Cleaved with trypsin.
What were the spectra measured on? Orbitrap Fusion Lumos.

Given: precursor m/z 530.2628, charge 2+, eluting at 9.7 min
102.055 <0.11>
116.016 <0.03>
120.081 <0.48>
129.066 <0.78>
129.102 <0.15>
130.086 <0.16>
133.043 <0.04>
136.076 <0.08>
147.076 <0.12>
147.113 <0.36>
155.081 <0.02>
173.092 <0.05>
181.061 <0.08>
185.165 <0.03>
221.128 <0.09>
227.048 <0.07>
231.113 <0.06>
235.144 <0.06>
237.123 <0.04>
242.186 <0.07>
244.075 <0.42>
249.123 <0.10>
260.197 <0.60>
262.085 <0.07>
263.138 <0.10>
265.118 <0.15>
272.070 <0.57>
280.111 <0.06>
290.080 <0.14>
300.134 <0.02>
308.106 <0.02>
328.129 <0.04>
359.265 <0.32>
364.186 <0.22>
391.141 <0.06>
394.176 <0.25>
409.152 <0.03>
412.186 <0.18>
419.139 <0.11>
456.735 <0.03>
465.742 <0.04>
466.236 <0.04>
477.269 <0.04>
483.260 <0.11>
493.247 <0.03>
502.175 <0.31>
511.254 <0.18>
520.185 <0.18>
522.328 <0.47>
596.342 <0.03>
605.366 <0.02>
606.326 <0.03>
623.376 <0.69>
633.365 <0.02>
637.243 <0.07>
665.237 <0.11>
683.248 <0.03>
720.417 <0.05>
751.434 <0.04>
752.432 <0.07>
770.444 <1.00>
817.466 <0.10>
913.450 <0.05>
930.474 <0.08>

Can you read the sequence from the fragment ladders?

The neutral mass calculated from the precursor m/z 530.2628 and charge 2+ is 1058.511 Da.

We read the y series from the C-terminus, starting from water plus a proton (19.018):
y1 147.113: +128.095 = K
y2 260.197: +113.084 = L/I
y3 359.265: +99.068 = V
y4 522.328: +163.063 = Y
y5 623.376: +101.048 = T
y6 770.444: +147.068 = F
y7 930.474: +160.030 = C(+57.02)
Step from the last y ion to MH+: 129.04 = E

The peptide EC(cam)FTYVLK is the match, with a theoretical mass of 1058.511 Da. Note that the steps do not separate L from I.

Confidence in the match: 0.99
What each peak is:
102.055	a_1
120.081	Imm-F
129.102	y_1-18
130.086	y_1-17
133.043	Imm-C(cam)
136.076	Imm-Y
147.113	y_1
221.128	int. FT-28
231.113	int. FT-18
235.144	int. YV-28
237.123	int. TY-28
242.186	y_2-18
249.123	int. FT
260.197	y_2
262.085	a_2
263.138	int. YV
265.118	int. TY
272.070	b_2-18
280.111	int. C(cam)F-28
290.080	b_2
308.106	int. C(cam)F
359.265	y_3
364.186	int. TYV
394.176	int. FTY-18
409.152	a_3
412.186	int. FTY
419.139	b_3-18
456.735	y_7-18(2+)
465.742	y_7(2+)
477.269	int. TYVL
511.254	int. FTYV
520.185	b_4-18
522.328	y_4
605.366	y_5-18
623.376	y_5
683.248	b_5-18
752.432	y_6-18
770.444	y_6
913.450	y_7-17
930.474	y_7